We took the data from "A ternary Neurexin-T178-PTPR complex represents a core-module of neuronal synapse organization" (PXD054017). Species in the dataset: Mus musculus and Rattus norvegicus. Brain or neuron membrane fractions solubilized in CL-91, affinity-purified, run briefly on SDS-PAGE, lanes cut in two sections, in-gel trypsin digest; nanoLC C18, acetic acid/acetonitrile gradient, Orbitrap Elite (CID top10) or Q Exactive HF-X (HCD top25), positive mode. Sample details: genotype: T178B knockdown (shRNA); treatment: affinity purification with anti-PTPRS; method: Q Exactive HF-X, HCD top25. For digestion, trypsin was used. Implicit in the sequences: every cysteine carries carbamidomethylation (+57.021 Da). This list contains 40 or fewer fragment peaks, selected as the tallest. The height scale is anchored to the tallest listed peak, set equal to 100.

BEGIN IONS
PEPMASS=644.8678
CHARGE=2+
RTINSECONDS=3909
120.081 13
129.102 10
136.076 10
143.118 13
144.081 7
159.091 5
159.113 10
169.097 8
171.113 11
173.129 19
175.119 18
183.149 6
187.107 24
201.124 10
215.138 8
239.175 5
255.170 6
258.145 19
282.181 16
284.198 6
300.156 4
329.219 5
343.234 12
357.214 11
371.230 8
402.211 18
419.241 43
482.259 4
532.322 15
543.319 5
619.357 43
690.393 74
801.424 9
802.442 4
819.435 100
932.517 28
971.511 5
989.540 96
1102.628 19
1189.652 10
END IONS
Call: VSLGLEASLPFR 99%
Molecular formula: C59H97N15O17 | Order not fixed by the main ion series: P10-F11
Labelled peaks: [(120.081, "imm(F)"), (143.118, "int LG-CO"), (159.113, "a2"), (169.097, "b2-H2O"), (171.113, "int LG"), (173.129, "int SL-CO"), (175.119, "y1"), (187.107, "b2"), (201.124, "int SL"), (258.145, "int SLG"), (282.181, "b3-H2O"), (284.198, "int LGL"), (300.156, "int GLE"), (329.219, "a4"), (357.214, "b4"), (371.230, "int SLGL"), (402.211, "y3-NH3"), (419.241, "y3"), (532.322, "y4"), (619.357, "y5"), (690.393, "y6"), (801.424, "y7-H2O"), (819.435, "y7"), (932.517, "y8"), (989.540, "y9"), (1102.628, "y10"), (1189.652, "y11")]